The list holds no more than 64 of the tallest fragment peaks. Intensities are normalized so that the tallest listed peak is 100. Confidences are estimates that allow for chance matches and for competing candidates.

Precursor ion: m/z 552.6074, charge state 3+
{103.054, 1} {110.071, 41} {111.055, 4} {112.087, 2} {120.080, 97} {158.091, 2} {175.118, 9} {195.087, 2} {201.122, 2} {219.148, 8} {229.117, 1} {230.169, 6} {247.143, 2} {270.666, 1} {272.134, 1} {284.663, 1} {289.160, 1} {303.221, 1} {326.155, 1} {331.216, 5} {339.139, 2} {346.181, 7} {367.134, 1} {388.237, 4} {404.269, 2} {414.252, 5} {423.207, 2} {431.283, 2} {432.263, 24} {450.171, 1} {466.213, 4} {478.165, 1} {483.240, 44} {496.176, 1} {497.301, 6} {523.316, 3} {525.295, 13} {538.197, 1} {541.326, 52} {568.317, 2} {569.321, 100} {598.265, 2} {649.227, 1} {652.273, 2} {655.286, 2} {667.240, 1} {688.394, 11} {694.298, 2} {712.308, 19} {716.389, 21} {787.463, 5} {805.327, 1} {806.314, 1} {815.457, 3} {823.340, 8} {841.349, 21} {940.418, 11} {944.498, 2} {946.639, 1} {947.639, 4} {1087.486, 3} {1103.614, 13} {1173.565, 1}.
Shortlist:
  (+229.16)-TTHFVEGGDHGNR, secure, 99%
Mods: a TMT 6/10/11-plex tag on the N-terminus
Molecular formula: C67[13C]4H107N22[15N]O23
Calculated mass: 1654.8015 Da
Precursor mass error: -0.7 ppm
Intensity explained: 88%
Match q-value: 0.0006
From protein: Large ribosomal subunit protein uL30 (NEMVEDRAFT_v1g245394, A7SHY5)
Order not fixed by the main ion series: none
Annotation:
mz,ion
110.07,Imm-H
112.09,Imm-R-17
120.08,Imm-F
158.09,y1-17
175.12,y1
195.09,int(HG)
201.12,int(VE-28)
219.15,int(FV-28)
229.12,int(VE)
230.17,intact tag
247.14,int(FV)
272.13,y2-17
289.16,y2
303.22,a1
331.22,b1
346.18,y3
367.13,int(GGDH)
404.27,a2
414.25,b2-18
432.26,b2
466.21,y4-17
483.24,y4
541.33,a3
569.32,b3
598.27,y5
655.29,y6
688.39,a4
694.30,y7-18
712.31,y7
716.39,b4
787.46,a5
815.46,b5
823.34,y8-18
841.35,y8
940.42,y9
944.50,b6
1087.49,y10
1173.57,b9

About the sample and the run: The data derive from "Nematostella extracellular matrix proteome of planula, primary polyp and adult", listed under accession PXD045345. Sample origin: Nematostella vectensis. Sample conditions: material: decellularized mesoglea (extracellular matrix). Digested with trypsin. Note that the instrument was Q Exactive.